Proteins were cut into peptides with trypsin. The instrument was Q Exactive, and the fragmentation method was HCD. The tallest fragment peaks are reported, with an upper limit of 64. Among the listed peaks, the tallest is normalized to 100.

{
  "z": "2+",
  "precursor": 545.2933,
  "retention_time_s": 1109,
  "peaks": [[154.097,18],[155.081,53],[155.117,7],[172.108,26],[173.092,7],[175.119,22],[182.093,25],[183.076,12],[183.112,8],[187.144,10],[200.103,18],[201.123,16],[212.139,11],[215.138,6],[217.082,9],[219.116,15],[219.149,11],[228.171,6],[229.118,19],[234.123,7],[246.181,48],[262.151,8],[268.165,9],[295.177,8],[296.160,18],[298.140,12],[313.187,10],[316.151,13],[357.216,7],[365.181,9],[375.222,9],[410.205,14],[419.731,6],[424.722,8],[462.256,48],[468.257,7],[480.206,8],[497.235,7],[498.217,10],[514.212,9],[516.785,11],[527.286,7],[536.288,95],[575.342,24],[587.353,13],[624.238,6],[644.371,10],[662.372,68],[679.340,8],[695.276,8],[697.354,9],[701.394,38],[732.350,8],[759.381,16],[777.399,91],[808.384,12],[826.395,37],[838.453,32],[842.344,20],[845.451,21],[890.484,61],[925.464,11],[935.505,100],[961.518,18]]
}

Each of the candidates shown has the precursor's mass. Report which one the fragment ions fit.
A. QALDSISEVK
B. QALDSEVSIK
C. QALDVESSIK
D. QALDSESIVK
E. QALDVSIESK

Candidate A: QALDSISEVK.

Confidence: almost certain
Annotated peaks: 536.288: parent-H2O++, 777.399: y(7), 662.372: y(6), 890.484: y(8), 462.256: y(4), 246.181: y(2), 826.395: b(8)-H2O, 172.108: a(2), 182.093: b(2)-H2O, 575.342: y(5), 229.118: int. LD, 296.160: b(3)-NH3, 961.518: y(9), 200.103: b(2), 201.123: int. SI, 759.381: y(7)-H2O, 410.205: b(4)-H2O, 316.151: int. LDS, 183.076: b(2)-NH3, 298.140: int. LDS-H2O, 925.464: b(9)-H2O, 498.217: b(5)-NH3, 313.187: b(3), 697.354: b(7)-H2O, 375.222: y(3), 217.082: int. SE, 183.112: int. SI-H2O, 295.177: b(3)-H2O, 497.235: b(5)-H2O, 357.216: y(3)-H2O, 228.171: y(2)-H2O